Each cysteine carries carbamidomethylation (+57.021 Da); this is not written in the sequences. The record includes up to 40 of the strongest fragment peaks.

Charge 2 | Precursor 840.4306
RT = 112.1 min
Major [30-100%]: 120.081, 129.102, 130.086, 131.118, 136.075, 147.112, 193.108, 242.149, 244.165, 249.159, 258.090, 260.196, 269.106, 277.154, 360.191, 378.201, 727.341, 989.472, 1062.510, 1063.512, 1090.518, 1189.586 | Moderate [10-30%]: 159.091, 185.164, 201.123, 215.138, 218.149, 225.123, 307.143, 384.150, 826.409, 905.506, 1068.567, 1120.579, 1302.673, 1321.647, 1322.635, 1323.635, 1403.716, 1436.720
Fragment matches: {"147.112": "y1 +K", "260.196": "y2 +L", "269.106": "b2 +HM", "129.102": "y1-H2O", "130.086": "y1-NH3", "136.075": "Y immonium"}
Call: HMGNLQYNVSYLLK - 60%

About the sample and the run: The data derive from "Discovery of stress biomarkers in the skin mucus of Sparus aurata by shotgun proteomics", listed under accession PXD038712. The sample analysed here came from Sparus aurata. Cleaved with trypsin. MS used: Q Exactive.